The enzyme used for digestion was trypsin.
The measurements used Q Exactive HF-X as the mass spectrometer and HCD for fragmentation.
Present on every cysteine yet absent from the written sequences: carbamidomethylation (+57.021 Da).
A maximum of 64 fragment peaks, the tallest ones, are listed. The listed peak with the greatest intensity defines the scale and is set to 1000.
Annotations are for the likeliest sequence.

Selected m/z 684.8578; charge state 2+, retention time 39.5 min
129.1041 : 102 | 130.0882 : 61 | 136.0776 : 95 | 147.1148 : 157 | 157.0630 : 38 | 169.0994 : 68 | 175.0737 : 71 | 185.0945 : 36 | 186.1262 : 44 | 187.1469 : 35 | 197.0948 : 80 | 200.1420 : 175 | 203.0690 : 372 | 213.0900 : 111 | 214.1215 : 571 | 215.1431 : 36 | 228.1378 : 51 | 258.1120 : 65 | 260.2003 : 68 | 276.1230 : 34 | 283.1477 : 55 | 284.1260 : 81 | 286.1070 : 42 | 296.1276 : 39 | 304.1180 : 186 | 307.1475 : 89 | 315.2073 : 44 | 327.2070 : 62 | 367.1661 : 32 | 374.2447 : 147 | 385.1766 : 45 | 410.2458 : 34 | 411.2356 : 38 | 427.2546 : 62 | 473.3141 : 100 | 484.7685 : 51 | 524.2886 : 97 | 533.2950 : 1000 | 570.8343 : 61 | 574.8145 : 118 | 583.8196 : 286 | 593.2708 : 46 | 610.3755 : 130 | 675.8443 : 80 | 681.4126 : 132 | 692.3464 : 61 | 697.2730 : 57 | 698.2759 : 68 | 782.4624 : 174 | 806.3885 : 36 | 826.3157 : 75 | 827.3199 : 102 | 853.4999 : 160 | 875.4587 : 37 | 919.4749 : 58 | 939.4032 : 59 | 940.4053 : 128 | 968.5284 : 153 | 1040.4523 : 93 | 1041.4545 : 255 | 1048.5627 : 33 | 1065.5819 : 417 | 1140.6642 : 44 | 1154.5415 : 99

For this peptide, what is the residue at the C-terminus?
K (lysine).

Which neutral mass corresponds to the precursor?
1367.701 Da, i.e. (m/z − 1.00728) × 2.

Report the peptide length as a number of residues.
13 residues.

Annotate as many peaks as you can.
147.11 → y1 +K
260.20 → y2 +L
374.24 → y3 +N
473.31 → y4 +V
610.38 → y5 +H
681.41 → y6 +A
782.46 → y7 +T
853.50 → y8 +A
427.25 → y8++
968.53 → y9 +D
484.77 → y9++
1065.58 → y10 +P
533.30 → y10++
583.82 → y11++ +T
203.07 → b2 +SD
304.12 → b3 +T
129.10 → y1-H2O
130.09 → y1-NH3
1048.56 → y10-NH3
524.29 → y10-H2O++
574.81 → y11-H2O++
286.11 → b3-H2O
175.07 → a2
276.12 → a3
675.84 → precursor-H2O++
185.09 → PD-CO internal
186.13 → VN-CO internal
200.14 → NL-CO internal
213.09 → PD internal
214.12 → VN internal
228.14 → NL internal
284.13 → PDA internal
327.21 → VNL internal
385.18 → TPDA internal

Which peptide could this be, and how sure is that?
SDTPDATAHVNLK (prob. 90%)

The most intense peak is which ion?
What appears at m/z 533.2950 is y10++, namely the last 10 residues (PDATAHVNLK), charge 2+.

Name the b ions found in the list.
b2 and b3.

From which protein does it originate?
Ribosome hibernation promoting factor (raiA, A0A2R7ZYR9, Carnobacterium divergens), residues 33 to 45.

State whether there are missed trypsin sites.
Missed sites: 0.